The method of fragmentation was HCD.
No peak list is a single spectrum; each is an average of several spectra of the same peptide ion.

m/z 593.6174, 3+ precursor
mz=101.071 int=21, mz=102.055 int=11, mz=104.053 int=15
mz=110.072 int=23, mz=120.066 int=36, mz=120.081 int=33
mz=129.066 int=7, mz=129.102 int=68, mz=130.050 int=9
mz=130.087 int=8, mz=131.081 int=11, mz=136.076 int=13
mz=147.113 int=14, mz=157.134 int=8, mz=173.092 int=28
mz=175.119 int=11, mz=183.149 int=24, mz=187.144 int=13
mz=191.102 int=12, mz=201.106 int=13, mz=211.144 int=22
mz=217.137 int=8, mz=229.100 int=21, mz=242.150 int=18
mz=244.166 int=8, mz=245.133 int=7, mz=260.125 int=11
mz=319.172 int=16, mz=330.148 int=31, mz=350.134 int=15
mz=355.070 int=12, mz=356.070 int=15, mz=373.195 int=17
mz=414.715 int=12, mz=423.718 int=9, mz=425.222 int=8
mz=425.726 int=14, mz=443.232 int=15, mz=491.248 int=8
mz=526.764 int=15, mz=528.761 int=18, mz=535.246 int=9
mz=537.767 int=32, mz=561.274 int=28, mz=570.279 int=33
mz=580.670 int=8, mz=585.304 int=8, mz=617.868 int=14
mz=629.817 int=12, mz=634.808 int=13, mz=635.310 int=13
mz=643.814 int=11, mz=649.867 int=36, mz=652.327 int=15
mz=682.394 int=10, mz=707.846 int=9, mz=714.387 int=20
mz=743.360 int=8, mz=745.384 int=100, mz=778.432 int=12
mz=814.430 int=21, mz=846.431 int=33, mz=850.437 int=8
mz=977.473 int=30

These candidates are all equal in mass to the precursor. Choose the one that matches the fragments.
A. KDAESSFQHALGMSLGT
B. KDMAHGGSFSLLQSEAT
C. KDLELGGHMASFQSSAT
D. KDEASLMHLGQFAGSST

C, namely KDLELGGHMASFQSSAT. b and y ions matched: 1 for A, 3 for B, 9 for C and 2 for D.

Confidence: very strong
Ions assigned: 120.066 y1 | 570.279 b11++ | 120.081 imm. F | 561.274 b11-H2O++ | 173.092 y2-H2O | 110.072 imm. H | 101.071 imm. Q | 104.053 imm. M | 526.764 b10++ | 425.726 b8++ | 635.310 b12-NH3++ | 634.808 b12-H2O++ | 191.102 y2 | 102.055 y1-H2O | 260.125 y3-H2O | 643.814 b12++ | 707.846 b13++ | 850.437 b8 | 491.248 b9++